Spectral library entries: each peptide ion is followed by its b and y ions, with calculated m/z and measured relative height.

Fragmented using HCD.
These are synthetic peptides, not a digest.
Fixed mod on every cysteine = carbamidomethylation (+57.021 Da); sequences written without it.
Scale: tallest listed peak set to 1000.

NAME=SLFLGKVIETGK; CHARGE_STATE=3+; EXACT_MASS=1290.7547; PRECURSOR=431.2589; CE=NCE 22
(201.1234 140) b2
(305.1819 20) y3
(348.1918 40) b3
(416.2504 110) y8^2
(434.2245 30) y4
(472.7924 170) y9^2
(546.3266 1000) y10^2
(602.8687 30) y11^2
(646.3770 40) y6
(745.4607 10) b7
(831.4935 50) y8

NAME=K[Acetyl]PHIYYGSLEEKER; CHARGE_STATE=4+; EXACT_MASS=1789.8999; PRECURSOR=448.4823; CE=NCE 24
(175.1190 30) y1
(203.1159 20) b3^2
(216.6319 20) y3^2
(259.6579 50) b4^2
(268.1656 30) b2
(281.1532 110) y4^2
(304.1616 50) y2
(341.1896 100) b5^2
(345.6745 20) y5^2
(370.8524 60) y9^3
(402.2165 50) y6^2
(405.2245 420) b3
(422.7213 20) b6^2
(425.2068 50) y10^3
(432.2565 70) y3
(445.7325 120) y7^2
(451.2320 20) b7^2
(462.9015 50) y11^3
(474.2433 760) y8^2
(494.7480 50) b8^2
(508.5878 90) y12^3
(518.3085 310) b4
(540.9387 440) y13^3
(551.2900 10) b9^2
(555.7749 1000) y9^2
(561.2991 110) y4
(615.8113 20) b10^2
(637.3066 380) y10^2
(681.3719 200) b5
(690.3417 110) y5
(693.8486 80) y11^2
(762.3781 10) y12^2
(803.4258 30) y6
(844.4352 10) b6
(890.4578 10) y7
(901.4567 20) b7
(947.4792 60) y8
(988.4887 60) b8
(1101.5728 10) b9

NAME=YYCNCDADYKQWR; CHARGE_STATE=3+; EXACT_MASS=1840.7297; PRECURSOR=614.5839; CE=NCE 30
(175.1190 110) y1
(327.1339 130) b2
(361.1983 130) y2
(390.7112 160) y5^2
(448.2247 20) y6^2
(483.7432 80) y7^2
(487.1646 40) b3
(489.2568 280) y3
(541.2567 60) y8^2
(617.3518 120) y4
(621.2720 160) y9^2
(678.2935 260) y10^2
(741.2767 10) b11^2
(758.3088 1000) y11^2
(780.4152 190) y5
(839.8405 290) y12^2
(895.4421 110) y6
(966.4792 110) y7
(1081.5061 120) y8
(1241.5367 70) y9
(1355.5797 20) y10